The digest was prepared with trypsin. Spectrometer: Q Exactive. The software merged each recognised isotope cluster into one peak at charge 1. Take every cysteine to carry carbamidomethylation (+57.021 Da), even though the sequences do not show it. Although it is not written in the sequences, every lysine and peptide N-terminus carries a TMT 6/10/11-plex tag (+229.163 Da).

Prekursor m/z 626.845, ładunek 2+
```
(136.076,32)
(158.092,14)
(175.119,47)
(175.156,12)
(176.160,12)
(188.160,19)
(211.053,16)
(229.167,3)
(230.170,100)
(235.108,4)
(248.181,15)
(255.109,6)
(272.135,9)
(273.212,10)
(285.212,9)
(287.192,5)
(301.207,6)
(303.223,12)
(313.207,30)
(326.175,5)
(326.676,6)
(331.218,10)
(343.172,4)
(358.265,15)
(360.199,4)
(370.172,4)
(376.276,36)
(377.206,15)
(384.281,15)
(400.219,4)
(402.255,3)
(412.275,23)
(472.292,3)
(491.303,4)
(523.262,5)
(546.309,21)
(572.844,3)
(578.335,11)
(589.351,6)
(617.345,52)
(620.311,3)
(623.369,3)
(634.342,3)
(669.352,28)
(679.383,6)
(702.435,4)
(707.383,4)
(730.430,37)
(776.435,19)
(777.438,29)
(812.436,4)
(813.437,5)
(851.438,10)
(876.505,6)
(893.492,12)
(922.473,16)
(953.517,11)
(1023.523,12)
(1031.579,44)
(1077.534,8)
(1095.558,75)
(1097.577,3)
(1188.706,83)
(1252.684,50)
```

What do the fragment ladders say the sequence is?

At charge 2+, a precursor m/z of 626.845 gives a neutral mass of 1251.675 Da.

y-ion ladder, read starting at the C-terminus, from H2O plus a proton (19.018):
y1 175.119: +156.101 = R
y3 360.199: +185.080 = a mass that would fit A + N, or G + Q
y4 523.262: +163.063 = Y
y6 707.383: +184.121 = a mass that would fit A + L/I
y8 851.438: +144.055 = a mass that would fit G + S
y9 922.473: +71.035 = A
Step from the last y ion to MH+: 330.21 = T with the terminal +229.16

The b series is read from the N-terminus and starts from a proton (1.007):
b1 331.218: +330.211 = T with the terminal +229.16
b2 402.255: +71.037 = A
b4 546.309: +144.054 = a mass that would fit G + S
b5 617.345: +71.036 = A
b6 730.430: +113.085 = L/I
b7 893.492: +163.062 = Y
From the final b ion to the full peptide (MH+, water subtracted): 341.18 = a gap that this step does not resolve

Combined: TA[gap 144.054]ALY[gap 185.080]R. These steps give only the mass of each gap. Read L as L or I.

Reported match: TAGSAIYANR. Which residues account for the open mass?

GS weighs 144.053, for the gap of 144.054.
AN weighs 185.080, for the gap of 185.080.
Calculated mass 1251.677 Da; observed 1251.675 Da.

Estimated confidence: 0.99
Peak labels: 136.08 = immonium Y; 158.09 = y1-NH3; 175.12 = y1; 230.17 = cleaved tag; 272.14 = y2-NH3; 303.22 = a1; 331.22 = b1; 343.17 = y3-NH3; 360.20 = y3; 402.26 = b2; 523.26 = y4; 546.31 = b4; 589.35 = a5; 617.35 = b5; 702.44 = a6; 707.38 = y6; 730.43 = b6; 851.44 = y8; 893.49 = b7; 922.47 = y9; 1252.68 = precursor